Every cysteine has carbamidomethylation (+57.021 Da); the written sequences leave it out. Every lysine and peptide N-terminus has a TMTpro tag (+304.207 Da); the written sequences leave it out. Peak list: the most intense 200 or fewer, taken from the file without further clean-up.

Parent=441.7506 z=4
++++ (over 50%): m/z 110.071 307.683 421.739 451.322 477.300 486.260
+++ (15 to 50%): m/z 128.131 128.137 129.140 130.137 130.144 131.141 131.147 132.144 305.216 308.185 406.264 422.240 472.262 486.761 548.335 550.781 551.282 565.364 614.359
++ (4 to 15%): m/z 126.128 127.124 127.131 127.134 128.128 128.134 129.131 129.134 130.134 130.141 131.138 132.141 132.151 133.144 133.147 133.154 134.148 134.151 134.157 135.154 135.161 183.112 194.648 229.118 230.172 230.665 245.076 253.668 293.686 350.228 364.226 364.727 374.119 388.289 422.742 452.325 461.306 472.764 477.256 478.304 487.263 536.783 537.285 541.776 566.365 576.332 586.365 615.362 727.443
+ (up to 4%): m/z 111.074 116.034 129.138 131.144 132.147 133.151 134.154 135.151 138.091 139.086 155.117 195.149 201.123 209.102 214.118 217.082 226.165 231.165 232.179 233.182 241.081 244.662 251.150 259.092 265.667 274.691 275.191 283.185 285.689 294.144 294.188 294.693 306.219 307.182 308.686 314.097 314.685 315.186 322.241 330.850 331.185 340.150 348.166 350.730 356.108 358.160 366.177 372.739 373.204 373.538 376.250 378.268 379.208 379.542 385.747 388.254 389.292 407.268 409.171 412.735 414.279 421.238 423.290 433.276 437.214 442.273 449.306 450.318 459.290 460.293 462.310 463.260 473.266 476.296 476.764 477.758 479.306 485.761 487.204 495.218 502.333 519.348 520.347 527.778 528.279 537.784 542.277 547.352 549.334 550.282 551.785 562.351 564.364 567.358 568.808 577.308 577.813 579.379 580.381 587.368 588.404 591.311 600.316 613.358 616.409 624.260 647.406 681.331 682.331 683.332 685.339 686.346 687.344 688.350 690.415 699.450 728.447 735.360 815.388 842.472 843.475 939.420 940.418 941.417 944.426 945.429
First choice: TAHLDEEVNK (0.99)
Modified residues: only the fixed ones
Precursor error: +1.3 ppm
Intensity explained: 83%
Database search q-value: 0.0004
Taxon: Homo sapiens
Residues whose order the peaks leave open: none
Fragment annotation: 110.071 imm. H; 111.074 imm. H M+1; 126.128 reporter ion; 127.124 reporter ion; 127.131 reporter ion; 127.134 reporter ion; 128.128 reporter ion; 128.131 reporter ion; 128.134 reporter ion; 128.137 reporter ion; 129.131 reporter ion; 129.134 reporter ion; 129.138 reporter ion; 129.140 reporter ion; 130.134 reporter ion; 130.137 reporter ion; 130.141 reporter ion; 130.144 reporter ion; 131.138 reporter ion; 131.141 reporter ion; 131.144 reporter ion; 131.147 reporter ion; 132.141 reporter ion; 132.144 reporter ion; 132.147 reporter ion; 132.151 reporter ion; 133.144 reporter ion; 133.147 reporter ion; 133.151 reporter ion; 133.154 reporter ion; 134.148 reporter ion; 134.151 reporter ion; 134.154 reporter ion; 134.157 reporter ion; 135.151 reporter ion; 135.154 reporter ion; 135.161 reporter ion; 201.123 LD-28 internal; 209.102 AH internal; 214.118 VN internal; 217.082 DE-28 internal; 226.165 y(1)(2+); 229.118 LD internal; 241.081 EE-18 internal; 245.076 DE internal; 251.150 HL internal; 259.092 EE internal; 283.185 y(2)(2+); 305.216 cleaved tag; 306.219 cleaved tag M+1; 307.683 b(3)(2+); 308.185 b(3)(2+) M+1; 308.686 b(3)(2+) M+2; 340.150 LDE-18 internal; 356.108 DEE-18 internal; 358.160 LDE internal; 364.226 b(4)(2+); 364.727 b(4)(2+) M+1; 366.177 HLD internal; 374.119 DEE internal; 378.268 a(1); 406.264 b(1); 407.268 b(1) M+1; 412.735 b(5)-18(2+); 421.739 b(5)(2+); 422.240 b(5)(2+) M+1; 422.742 b(5)(2+) M+2; 437.214 AHLD internal; 449.306 a(2); 451.322 y(1); 452.325 y(1) M+1; 459.290 b(2)-18; 460.293 b(2)-18 M+1; 477.256 b(6)-18(2+); 477.300 b(2); 477.758 b(6)-18(2+) M+1; 478.304 b(2) M+1; 479.306 b(2) M+2; 486.260 b(6)(2+); 486.761 b(6)(2+) M+1; 487.204 LDEE internal; 487.263 b(6)(2+) M+2; 495.218 HLDE internal; 541.776 b(7)-18(2+); 542.277 b(7)-18(2+) M+1; 547.352 y(2)-18; 548.335 y(2)-17; 549.334 y(2)-17 M+1; 550.781 b(7)(2+); 551.282 b(7)(2+) M+1; 551.785 b(7)(2+) M+2; 565.364 y(2); 566.365 y(2) M+1; 586.365 a(3); 587.368 a(3) M+1; 591.311 b(8)-18(2+); 600.316 b(8)(2+); 614.359 b(3); 615.362 b(3) M+1; 647.406 y(3)-17; 699.450 a(4); 727.443 b(4); 728.447 b(4) M+1; 842.472 b(5); 843.475 b(5) M+1

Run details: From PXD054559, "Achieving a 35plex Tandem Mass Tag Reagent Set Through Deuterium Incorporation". Sampled organism(s): Homo sapiens. Experimental condition: material: cells. The digesting enzyme was trypsin. Precursor fragmentation: HCD.